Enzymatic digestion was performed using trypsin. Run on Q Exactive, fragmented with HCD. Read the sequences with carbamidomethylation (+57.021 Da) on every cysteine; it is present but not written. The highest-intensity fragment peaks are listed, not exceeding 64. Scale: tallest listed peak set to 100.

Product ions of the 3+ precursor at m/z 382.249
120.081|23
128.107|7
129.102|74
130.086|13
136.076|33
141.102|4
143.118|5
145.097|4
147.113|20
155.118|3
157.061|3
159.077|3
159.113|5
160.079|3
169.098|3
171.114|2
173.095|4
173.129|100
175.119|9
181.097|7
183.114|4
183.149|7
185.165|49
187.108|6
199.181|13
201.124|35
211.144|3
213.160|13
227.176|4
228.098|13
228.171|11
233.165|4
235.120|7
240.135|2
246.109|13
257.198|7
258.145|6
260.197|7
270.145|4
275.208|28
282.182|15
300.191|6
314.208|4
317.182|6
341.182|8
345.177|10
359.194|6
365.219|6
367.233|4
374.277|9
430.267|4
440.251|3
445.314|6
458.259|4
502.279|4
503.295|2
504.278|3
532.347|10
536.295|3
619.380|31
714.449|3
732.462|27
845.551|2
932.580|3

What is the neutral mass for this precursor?
Computed: 1143.725 Da. Method: (m/z − 1.00728) × 3.

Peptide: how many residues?
It has 11 residues.

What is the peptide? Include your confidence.
IVSLLSSAVKK (confidence 0.99)

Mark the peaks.
- 129.102: y1-H2O
- 130.086: y1-NH3
- 147.113: y1
- 185.165: a2
- 213.160: b2
- 228.098: int(SSA-H2O)
- 240.135: int(SAV-H2O)
- 246.109: int(SSA)
- 257.198: y2-H2O
- 258.145: int(SAV)
- 275.208: y2
- 282.182: b3-H2O
- 300.191: b3
- 314.208: int(SLL)
- 345.177: int(SSAV)
- 359.194: int(LSSA)
- 374.277: y3
- 445.314: y4
- 532.347: y5
- 619.380: y6
- 714.449: y7-H2O
- 732.462: y7
- 845.551: y8
- 932.580: y9

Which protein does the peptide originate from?
Peptidase, M20/M25/M40 family (TDE_0068, Q73RM0), residues 335 to 345.